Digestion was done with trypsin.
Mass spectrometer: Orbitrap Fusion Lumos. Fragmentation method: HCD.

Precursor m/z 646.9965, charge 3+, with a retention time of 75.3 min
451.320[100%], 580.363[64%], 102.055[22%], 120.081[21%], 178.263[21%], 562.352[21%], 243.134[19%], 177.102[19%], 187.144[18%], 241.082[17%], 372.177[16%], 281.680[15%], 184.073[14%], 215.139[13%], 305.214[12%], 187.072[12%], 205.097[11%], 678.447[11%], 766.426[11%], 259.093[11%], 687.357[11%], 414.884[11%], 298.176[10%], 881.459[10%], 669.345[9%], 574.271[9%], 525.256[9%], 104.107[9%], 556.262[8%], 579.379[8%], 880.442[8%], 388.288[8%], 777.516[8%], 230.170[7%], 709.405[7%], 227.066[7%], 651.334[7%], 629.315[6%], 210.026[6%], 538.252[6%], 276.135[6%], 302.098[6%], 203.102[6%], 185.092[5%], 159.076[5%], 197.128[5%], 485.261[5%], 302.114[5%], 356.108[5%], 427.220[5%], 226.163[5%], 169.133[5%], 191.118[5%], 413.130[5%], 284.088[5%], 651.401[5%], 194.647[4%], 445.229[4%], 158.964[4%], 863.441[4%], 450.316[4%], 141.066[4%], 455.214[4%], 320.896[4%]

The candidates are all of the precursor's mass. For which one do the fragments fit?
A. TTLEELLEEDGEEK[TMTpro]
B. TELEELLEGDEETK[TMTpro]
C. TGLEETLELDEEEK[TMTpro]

Answer: A
Ion types: b and y; matched: 10 for A, 2 for B and 5 for C.

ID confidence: 0.99
Identified fragments:
102.055: imm(E)
159.076: internal GE-CO
185.092: b2-H2O
187.072: internal GE
187.144: internal TL-CO
197.128: internal TL-H2O
203.102: b2
215.139: internal TL
226.163: y1^2+
241.082: internal EE-H2O
243.134: internal LE
259.093: internal EE
281.680: y2-H2O^2+
284.088: internal EDG-H2O
298.176: b3-H2O
302.098: internal EDG
305.214: intact tag
372.177: internal LEE
427.220: b4-H2O
445.229: b4
451.320: y1
485.261: internal LEEL
556.262: b5-H2O
562.352: y2-H2O
574.271: b5
580.363: y2
669.345: b6-H2O
687.357: b6
709.405: y3
766.426: y4
863.441: y5-H2O
881.459: y5